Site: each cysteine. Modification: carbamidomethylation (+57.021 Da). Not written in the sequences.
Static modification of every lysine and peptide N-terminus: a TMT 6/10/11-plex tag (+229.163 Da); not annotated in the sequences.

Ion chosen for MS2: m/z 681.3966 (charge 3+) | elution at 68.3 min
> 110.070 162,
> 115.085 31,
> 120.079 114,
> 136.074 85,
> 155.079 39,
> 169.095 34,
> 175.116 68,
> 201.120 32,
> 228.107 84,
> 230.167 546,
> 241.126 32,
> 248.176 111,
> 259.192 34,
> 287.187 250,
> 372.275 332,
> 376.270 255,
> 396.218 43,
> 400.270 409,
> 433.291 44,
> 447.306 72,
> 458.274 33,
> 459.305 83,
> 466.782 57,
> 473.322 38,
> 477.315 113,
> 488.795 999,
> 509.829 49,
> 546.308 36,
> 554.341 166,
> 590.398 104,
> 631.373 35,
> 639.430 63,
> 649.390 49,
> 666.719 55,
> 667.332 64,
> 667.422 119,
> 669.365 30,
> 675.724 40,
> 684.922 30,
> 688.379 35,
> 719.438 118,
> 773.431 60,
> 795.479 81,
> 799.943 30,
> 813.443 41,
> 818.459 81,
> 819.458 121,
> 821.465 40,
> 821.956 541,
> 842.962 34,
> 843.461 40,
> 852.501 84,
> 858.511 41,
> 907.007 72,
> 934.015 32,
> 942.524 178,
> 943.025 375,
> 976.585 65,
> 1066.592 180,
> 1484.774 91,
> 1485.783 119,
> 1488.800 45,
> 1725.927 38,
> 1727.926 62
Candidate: GIPGLQGVDTRELTK
Est. probability: 0.99
Chemical formula: C84[13C]8H158N22[15N]2O27 | Bond coverage: 13 of 14 | Species: Mus musculus | Order not shown by the fragments: T10-R11
Assigned peaks: y6++ (488.795), cleaved tag (230.167), y13++ (821.956), b2 (400.270), a2 (372.275), y1 (376.270), b1 (287.187), b9 (1066.592), b4 (554.341), b5 (667.422), y4 (719.438), y2 (477.315), y3 (590.398), b7 (852.501), y2-H2O (459.305), b6 (795.479), y6 (976.585), a5 (639.430), y12++ (773.431), int PGLQ (396.218), y5-NH3 (858.511), y13-NH3++ (813.443), prec-NH3+++ (675.724), int PG (155.079), y7++ (546.308), y10++ (688.379), a1 (259.192)

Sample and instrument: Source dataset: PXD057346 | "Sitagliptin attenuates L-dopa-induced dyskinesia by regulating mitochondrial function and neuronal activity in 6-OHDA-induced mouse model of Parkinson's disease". The sample was taken from Mus musculus. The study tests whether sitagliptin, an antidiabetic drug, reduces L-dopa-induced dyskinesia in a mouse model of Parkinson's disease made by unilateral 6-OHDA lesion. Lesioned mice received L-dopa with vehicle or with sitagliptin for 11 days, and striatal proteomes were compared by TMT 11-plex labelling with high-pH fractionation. Experimental condition: run type: fraction series; material: striatum; mixed conditions: vehicle + L-dopa and sitagliptin + L-dopa; fraction: fraction 09. Enzyme used for proteolysis: trypsin. MS instrument: Orbitrap Exploris 240 | fragmentation: HCD.